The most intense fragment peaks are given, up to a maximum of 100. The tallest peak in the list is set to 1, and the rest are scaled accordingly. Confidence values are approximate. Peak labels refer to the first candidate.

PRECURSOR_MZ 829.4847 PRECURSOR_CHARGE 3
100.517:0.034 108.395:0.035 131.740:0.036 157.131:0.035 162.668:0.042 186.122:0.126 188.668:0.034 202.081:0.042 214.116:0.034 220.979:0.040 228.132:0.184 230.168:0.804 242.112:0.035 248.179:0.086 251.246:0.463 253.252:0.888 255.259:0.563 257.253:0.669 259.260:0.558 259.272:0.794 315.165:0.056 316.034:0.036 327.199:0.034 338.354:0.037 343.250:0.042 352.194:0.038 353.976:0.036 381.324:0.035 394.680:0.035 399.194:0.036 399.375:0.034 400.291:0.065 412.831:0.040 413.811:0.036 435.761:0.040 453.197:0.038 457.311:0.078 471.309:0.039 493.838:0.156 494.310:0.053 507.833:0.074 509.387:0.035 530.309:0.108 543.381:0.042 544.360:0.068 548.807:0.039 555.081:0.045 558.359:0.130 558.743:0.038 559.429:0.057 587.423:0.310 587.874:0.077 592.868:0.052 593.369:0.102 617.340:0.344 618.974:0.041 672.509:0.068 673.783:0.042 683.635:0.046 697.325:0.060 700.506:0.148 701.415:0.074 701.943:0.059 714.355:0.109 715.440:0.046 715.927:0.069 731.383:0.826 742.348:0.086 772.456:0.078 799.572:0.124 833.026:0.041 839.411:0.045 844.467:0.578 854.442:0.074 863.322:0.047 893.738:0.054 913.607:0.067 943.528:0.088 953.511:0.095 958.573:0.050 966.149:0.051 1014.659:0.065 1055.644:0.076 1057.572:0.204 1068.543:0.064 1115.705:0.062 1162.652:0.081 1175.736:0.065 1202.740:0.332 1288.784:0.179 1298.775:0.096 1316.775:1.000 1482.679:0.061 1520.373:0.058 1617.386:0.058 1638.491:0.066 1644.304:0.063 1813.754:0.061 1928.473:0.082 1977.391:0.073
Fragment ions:
530.309: y3
617.340: y4
731.383: y5
844.467: y6
943.528: y7
1057.572: y8
587.423: b1
700.506: b2
799.572: b3
400.291: b3²⁺
913.607: b5
457.311: b5²⁺
1014.659: b6
507.833: b6²⁺
1115.705: b7
558.359: b7²⁺
1202.740: b8
1316.775: b9
715.440: b10²⁺
772.456: b11²⁺
714.355: y5-NH3
592.868: b8-H2O²⁺
1298.775: b9-H2O
559.429: a1
672.509: a2
1288.784: a9
214.116: internal-VGG
315.165: internal-SNI
327.199: internal-INV
230.168: cleaved tag
Candidate peptides:
* [TMT6plex]-K[TMT6plex]IVGGTTSNINVLNSN[Ammonia-loss]GK[TMT6plex]: 0.70

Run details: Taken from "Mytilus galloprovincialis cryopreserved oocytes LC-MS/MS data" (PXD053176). The sample is from Mytilus galloprovincialis. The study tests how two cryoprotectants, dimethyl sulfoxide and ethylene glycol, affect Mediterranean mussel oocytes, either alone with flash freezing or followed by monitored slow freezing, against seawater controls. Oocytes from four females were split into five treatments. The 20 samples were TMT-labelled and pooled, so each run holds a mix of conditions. Experimental condition: material: oocytes; multiplexed conditions: seawater control, DMSO 1.5 M, ethylene glycol 1.5 M, each cryoprotectant with flash freezing or monitored slow freezing; fraction: 7. Enzymatic digestion was performed using trypsin. Run on LTQ Orbitrap Elite.